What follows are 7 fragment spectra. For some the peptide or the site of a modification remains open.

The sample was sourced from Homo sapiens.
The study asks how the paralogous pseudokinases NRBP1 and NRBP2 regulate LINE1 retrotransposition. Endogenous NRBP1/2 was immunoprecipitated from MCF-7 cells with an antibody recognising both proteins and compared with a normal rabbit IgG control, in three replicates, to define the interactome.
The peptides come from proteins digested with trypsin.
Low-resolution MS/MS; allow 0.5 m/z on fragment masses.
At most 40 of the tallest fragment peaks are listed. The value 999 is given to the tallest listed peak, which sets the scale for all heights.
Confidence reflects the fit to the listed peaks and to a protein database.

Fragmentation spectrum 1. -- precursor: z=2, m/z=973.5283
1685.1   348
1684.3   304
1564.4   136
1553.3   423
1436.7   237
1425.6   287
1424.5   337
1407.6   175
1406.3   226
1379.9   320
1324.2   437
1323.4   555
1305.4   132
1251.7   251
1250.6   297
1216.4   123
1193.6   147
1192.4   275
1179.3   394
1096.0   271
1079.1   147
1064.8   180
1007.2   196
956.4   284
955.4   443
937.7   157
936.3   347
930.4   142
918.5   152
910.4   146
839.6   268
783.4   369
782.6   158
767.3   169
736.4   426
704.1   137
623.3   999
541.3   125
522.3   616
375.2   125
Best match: (ac)-LLLQGEADQSLLTFIDK (confidence 80%)
Measured neutral mass: 1945.042 Da
Peak labels: 375.2 -> y3, 522.3 -> y4, 623.3 -> y5, 736.4 -> y6, 767.3 -> b7, 783.4 -> y14^2, 839.6 -> y15^2, 918.5 -> y8-H2O, 936.3 -> y8, 1064.8 -> y9, 1179.3 -> y10, 1193.6 -> b11-NH3, 1250.6 -> y11, 1251.7 -> y11+i, 1379.9 -> y12, 1436.7 -> y13, 1685.1 -> b15

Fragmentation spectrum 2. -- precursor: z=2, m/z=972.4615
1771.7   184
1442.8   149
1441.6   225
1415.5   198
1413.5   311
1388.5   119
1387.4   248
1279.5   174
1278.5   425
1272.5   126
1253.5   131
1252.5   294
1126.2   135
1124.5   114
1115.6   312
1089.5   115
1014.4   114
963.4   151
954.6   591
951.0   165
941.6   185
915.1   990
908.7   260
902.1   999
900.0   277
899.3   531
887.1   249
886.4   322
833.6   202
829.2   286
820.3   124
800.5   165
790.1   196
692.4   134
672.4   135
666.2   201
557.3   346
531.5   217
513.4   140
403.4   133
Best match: not identified
Measured neutral mass: 1942.908 Da

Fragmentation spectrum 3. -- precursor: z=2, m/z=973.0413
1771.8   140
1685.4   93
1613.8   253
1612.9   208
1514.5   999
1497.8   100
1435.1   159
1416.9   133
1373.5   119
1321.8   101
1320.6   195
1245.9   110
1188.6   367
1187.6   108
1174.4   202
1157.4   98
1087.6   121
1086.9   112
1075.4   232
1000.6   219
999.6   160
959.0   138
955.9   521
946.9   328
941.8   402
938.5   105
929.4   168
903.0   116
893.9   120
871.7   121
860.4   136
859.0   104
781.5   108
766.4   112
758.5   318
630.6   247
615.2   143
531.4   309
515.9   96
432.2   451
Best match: (ac)-LVEQLFSSGAIQVVVASR (confidence 85%)
Explained intensity: 35%
Measured neutral mass: 1944.068 Da
Residues whose order the peaks leave open: L1-E3, Q4-L5, F6-S7, G9-A10, A16-R18
Peak labels: 432.2 -> y4, 531.4 -> y5, 630.6 -> y6, 758.5 -> y7, 781.5 -> y15^2, 871.7 -> y8, 929.4 -> b8-NH3, 999.6 -> y10, 1086.9 -> y11, 1187.6 -> b11, 1320.6 -> y13, 1416.9 -> y14-NH3, 1612.9 -> b15, 1613.8 -> b15+i

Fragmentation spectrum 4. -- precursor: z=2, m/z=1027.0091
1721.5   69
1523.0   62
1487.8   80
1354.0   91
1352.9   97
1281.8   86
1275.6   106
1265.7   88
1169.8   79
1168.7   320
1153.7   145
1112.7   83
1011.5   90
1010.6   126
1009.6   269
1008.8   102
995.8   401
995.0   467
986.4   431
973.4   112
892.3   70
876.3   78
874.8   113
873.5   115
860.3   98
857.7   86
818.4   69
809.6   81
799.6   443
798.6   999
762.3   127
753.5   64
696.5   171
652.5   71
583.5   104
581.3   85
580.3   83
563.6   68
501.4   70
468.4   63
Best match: (+26)-EDLM(ox)GLAIGTHGSNIQQAR (confidence 35%)
Measured neutral mass: 2052.004 Da
Peak labels: 762.3 -> y15^2, 798.6 -> y7-H2O, 799.6 -> y7-H2O+i, 857.7 -> a8, 873.5 -> y8, 892.3 -> y17^2, 1010.6 -> y9, 1011.5 -> y9+i, 1168.7 -> y11, 1169.8 -> y11+i, 1281.8 -> y12, 1352.9 -> y13, 1354.0 -> y13+i, 1523.0 -> y15

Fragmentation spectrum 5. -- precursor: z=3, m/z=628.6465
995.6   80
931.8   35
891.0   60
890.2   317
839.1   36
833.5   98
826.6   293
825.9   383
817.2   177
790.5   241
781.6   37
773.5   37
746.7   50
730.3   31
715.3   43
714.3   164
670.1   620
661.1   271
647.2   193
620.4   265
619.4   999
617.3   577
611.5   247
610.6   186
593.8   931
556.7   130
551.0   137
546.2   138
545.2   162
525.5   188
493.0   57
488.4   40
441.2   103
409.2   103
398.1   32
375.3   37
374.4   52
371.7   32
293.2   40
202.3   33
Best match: SGHHPGE(me)TPPLITPGSAQS (confidence 35%)
Measured neutral mass: 1882.918 Da
Peak labels: 409.2 -> b8^2, 545.2 -> a6 or b17-H2O^3, 551.0 -> b17^3, 593.8 -> b18^3, 610.6 -> b12-H2O^2, 619.4 -> b12^2, 647.2 -> y7, 661.1 -> b13-H2O^2, 670.1 -> b13^2, 781.6 -> b16-H2O^2, 790.5 -> b16^2, 817.2 -> b8 or b17-H2O^2, 825.9 -> b17^2, 890.2 -> b18^2

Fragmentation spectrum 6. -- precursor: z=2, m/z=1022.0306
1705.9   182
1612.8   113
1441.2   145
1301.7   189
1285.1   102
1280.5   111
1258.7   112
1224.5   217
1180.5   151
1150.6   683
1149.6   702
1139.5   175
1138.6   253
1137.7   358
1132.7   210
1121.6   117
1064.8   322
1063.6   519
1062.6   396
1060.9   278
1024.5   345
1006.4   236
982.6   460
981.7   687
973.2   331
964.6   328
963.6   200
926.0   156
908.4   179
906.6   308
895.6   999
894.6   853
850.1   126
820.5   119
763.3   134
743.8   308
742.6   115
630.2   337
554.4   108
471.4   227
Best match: (+26)-AQIAGYLYGVSPPDNPQVK (confidence 40%)
Measured neutral mass: 2042.047 Da
Peak labels: 471.4 -> y4, 630.2 -> b6, 894.6 -> y8, 906.6 -> b8, 963.6 -> b9, 964.6 -> y9-NH3 or y18-H2O^2, 981.7 -> y9, 982.6 -> y9+i, 1062.6 -> b10, 1121.6 -> a11, 1132.7 -> b11-NH3, 1137.7 -> y11, 1138.6 -> y11+i, 1149.6 -> b11

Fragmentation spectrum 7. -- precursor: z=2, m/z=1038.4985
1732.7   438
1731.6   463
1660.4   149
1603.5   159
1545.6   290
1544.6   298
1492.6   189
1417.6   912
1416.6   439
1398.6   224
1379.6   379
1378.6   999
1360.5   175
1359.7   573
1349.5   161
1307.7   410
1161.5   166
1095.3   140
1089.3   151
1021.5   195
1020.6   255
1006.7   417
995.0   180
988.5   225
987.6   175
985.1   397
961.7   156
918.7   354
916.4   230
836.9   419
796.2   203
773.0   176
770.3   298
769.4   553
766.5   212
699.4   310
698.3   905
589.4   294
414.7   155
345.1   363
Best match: (ac)-TIYQGAGPMQAM(ox)APQGAPTK (confidence 40%)
Measured neutral mass: 2074.982 Da
Peak labels: 345.1 -> y3, 698.3 -> y7, 699.4 -> y7+i, 769.4 -> y8, 770.3 -> y8+i, 916.4 -> y9, 961.7 -> b9, 987.6 -> y10, 1089.3 -> b10, 1307.7 -> b12, 1378.6 -> b13, 1379.6 -> b13+i, 1603.5 -> b15, 1731.6 -> b17, 1732.7 -> b17+i